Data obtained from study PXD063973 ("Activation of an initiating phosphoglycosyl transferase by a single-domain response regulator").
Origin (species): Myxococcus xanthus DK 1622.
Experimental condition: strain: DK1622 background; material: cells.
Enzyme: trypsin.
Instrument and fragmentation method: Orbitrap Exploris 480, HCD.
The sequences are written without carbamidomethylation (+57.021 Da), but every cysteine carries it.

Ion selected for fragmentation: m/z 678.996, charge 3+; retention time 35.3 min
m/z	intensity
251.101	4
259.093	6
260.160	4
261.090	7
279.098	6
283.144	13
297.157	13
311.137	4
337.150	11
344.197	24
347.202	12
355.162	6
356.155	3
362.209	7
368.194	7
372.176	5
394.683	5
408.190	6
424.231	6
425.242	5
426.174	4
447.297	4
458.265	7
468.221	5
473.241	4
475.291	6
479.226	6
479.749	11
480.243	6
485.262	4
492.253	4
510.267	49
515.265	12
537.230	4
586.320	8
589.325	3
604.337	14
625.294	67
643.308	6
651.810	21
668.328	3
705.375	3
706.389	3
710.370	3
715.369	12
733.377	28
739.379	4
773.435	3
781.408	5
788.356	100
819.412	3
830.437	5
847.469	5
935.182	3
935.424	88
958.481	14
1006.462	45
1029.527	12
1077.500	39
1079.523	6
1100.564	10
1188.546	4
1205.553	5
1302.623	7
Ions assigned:
347.20,y3
510.27,y4
625.29,y5
788.36,y6
394.68,y6^2
935.42,y7
468.22,y7^2
1006.46,y8
1077.50,y9
1205.55,y10
1302.62,y11
651.81,y11^2
362.21,b3
475.29,b4
604.34,b5
733.38,b6
830.44,b7
958.48,b8
1029.53,b9
1100.56,b10
492.25,y4-H2O
1188.55,y10-NH3
344.20,b3-H2O
586.32,b5-H2O
715.37,b6-H2O
447.30,a4
251.10,internal YD-CO
259.09,internal EE
279.10,internal YD
283.14,internal FY-CO
297.16,internal PQA
311.14,internal FY
337.15,internal EPQ-H2O
355.16,internal EPQ
368.19,internal PQAA
372.18,internal LEE
485.26,internal LLEE
515.27,internal PQAAF
Ranked matches:
- FTLLEEPQAAFYDYTAR [99%]
PTMs: none; Formula: C95H135N21O29; Theoretical neutral mass: 2033.9735 Da; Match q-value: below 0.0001; Protein match: Heat shock protein 70 family protein (MXAN_5323, Q1D1K0); Precursor neutral mass: 2033.966 Da